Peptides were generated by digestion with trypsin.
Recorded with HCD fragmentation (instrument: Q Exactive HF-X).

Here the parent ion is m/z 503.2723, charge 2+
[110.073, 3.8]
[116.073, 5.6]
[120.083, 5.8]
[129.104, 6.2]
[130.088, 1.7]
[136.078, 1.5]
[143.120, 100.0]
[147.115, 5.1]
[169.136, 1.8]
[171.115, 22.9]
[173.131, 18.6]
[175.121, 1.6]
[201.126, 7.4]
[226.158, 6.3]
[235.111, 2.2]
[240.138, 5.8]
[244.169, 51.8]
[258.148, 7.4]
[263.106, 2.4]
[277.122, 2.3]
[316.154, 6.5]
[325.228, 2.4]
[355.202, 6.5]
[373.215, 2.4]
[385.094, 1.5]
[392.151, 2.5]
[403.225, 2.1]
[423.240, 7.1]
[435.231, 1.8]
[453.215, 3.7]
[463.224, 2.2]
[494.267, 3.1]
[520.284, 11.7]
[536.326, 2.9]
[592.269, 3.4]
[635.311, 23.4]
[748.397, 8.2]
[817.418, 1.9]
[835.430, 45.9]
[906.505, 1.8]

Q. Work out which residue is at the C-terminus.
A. K (lysine).

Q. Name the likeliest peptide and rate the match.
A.
* GISLDFEPK: 0.99

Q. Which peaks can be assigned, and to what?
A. y1 147.115, y2 244.169, y3 373.215, y4 520.284, y5 635.311, y6 748.397, y7 835.430, b2 171.115, b3 258.148, y1-H2O 129.104, y1-NH3 130.088, y2-H2O 226.158, y3-H2O 355.202, y7-H2O 817.418, b3-H2O 240.138, a2 143.120, prec-H2O^2+ 494.267, internal-IS-CO 173.131, internal-IS 201.126, internal-DF-CO 235.111, internal-DF 263.106, internal-FE 277.122, internal-SLD 316.154, internal-DFE 392.151, internal-SLDF 463.224, imm F 120.083

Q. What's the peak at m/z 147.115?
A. m/z 147.115 is y1: the last residue (K), charge 1+.

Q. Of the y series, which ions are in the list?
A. y1, y2, y3, y4, y5, y6 and y7.